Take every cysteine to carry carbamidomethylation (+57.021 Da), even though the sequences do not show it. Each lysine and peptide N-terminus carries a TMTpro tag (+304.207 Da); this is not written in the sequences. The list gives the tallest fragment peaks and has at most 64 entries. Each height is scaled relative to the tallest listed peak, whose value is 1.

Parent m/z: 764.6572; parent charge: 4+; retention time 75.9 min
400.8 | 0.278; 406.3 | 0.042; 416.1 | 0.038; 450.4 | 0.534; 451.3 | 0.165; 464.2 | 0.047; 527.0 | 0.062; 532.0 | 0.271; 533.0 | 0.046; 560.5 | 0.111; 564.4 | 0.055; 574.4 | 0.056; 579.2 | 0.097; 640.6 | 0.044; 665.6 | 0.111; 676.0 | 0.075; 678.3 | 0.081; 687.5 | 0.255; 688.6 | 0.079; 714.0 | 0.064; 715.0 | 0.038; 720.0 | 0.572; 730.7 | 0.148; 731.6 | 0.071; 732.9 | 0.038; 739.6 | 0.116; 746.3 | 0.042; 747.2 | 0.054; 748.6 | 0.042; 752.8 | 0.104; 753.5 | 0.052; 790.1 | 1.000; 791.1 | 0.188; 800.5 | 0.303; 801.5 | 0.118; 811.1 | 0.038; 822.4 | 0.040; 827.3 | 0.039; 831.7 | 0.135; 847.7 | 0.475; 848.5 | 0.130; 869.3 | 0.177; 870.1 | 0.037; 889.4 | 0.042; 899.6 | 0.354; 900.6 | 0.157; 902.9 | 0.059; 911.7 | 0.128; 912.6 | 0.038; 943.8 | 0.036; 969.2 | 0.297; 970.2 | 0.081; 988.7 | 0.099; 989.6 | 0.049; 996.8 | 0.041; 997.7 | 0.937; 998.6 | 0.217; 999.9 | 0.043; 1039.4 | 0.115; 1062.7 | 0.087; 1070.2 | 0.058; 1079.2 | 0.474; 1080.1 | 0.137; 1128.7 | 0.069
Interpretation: TPALIVYGDQDPMGQTSFEHLK [secure, 99%]
Modifications: only the fixed ones
Molecular formula: C125[13C]14H217N29[15N]4O41S
Mass error: +0.5 ppm
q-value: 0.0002
Source protein: Putative protein-lysine deacylase ABHD14B (ABHD14B, Q96IU4)
Location: 152-173
Taxon: Homo sapiens
Measured neutral mass: 3054.600 Da
What each peak is:
- 790.1: y11^2+
- 997.7: y15^2+
- 720.0: y16^3+
- 450.4: b6^2+
- 847.7: y12^2+
- 1079.2: y16^2+
- 899.6: b6
- 800.5: b5
- 969.2: y14^2+
- 532.0: b7^2+
- 687.5: b4
- 900.6: b6 M+1
- 911.7: y13^2+
- 801.5: b5 M+1
- 739.6: b11^2+
- 560.5: b8^2+
- 665.6: y15^3+
- 752.8: y17^3+
- 1062.7: b7
- 688.6: b4 M+1
- 1128.7: y17^2+
- 574.4: b3
- 564.4: y2
- 406.3: b1

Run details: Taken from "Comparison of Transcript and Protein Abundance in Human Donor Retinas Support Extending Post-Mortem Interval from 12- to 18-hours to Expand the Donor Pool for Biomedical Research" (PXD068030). Sample from Homo sapiens. Sample details: material: retina (macular punch inferior to fovea); mixed in multiplex: post-mortem interval 12 h and 18 h, 7 donors; fraction: high pH fraction 29% acetonitrile. Protein cleavage by trypsin. Fragmentation: CID; instrument: Orbitrap Eclipse. Fragments were measured at unit resolution, so match them within 0.5 m/z.